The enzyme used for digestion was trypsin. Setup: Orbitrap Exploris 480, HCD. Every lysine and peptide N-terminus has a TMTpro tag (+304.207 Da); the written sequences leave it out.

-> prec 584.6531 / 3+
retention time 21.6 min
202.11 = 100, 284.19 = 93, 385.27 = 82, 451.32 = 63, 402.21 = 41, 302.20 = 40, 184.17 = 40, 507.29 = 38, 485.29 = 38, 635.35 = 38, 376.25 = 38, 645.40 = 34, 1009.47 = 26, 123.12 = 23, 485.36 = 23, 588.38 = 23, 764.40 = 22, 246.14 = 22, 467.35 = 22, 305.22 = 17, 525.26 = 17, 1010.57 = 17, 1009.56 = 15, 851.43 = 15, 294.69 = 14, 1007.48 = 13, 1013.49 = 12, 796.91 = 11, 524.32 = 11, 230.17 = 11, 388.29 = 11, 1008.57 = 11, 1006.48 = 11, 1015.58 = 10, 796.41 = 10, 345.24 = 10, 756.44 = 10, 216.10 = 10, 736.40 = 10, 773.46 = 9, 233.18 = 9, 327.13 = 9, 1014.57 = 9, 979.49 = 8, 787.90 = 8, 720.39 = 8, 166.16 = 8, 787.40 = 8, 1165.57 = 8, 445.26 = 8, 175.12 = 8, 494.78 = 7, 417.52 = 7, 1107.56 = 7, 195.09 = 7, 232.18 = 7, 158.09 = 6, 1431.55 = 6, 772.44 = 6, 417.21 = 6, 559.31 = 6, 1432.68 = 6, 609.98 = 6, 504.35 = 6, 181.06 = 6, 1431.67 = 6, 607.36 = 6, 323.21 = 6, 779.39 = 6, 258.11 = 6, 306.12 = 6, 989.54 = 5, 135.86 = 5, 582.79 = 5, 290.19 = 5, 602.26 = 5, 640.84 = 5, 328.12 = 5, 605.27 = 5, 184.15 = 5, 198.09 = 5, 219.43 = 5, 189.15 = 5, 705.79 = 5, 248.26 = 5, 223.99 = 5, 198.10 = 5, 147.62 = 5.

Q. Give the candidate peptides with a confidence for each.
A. AMQESQQGHK
Assignment confidence: secure, 99%

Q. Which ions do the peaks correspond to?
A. 451.32 y_1, 588.38 y_2, 294.69 y_2++, 645.40 y_3, 323.21 y_3++, 773.46 y_4, 494.78 y_6++, 559.31 y_7++, 376.25 b_1, 507.29 b_2, 635.35 b_3, 764.40 b_4, 851.43 b_5, 979.49 b_6, 756.44 y_4-NH3, 607.36 a_3, 736.40 a_4, 305.22 intact tag